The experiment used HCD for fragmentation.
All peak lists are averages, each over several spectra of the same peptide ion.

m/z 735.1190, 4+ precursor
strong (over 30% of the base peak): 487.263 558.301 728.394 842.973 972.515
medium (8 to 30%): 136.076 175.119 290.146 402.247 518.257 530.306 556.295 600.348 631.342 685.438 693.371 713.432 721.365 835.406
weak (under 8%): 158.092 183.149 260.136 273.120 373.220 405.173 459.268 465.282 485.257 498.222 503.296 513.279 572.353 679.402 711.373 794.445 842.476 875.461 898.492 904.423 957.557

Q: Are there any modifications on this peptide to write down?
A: Yes, an iTRAQ 4-plex tag on the N-terminus, carbamidomethylation on C7 and an iTRAQ 4-plex tag on K13.

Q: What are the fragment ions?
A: y1 (175.119), y2 (290.146), y3 (405.173), y4 (518.257), y5 (631.342), y6 (728.394), y7 (875.461), y8 (972.515), y10^2+ (679.402), y12^2+ (794.445), y13^2+ (842.973), b1 (260.136), b2 (373.220), b3 (487.263), b4 (558.301), b5 (721.365), b6 (835.406), y1-NH3 (158.092), y2-NH3 (273.120), y6-NH3 (711.373), y14-H2O^2+ (898.492), a3 (459.268), a4 (530.306), a5 (693.371), int. EK[iTRAQ4plex] (402.247), int. TEK[iTRAQ4plex] (503.296), int. PTEK[iTRAQ4plex] (600.348), int. PTEK[iTRAQ4plex]L (713.432), immonium Y (136.076)

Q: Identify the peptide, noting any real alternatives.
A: [iTRAQ4plex]-DINAYNC[Carbamidomethyl]EEPTEK[iTRAQ4plex]LPFPIIDDR - very high

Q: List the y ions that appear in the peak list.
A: y1, y2, y3, y4, y5, y6, y7, y8, y10, y12 and y13.

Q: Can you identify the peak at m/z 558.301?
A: The signal at m/z 558.301 corresponds to b4, namely the first 4 residues (DINA), charge 1+.

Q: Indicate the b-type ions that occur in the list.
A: b1, b2, b3, b4, b5 and b6.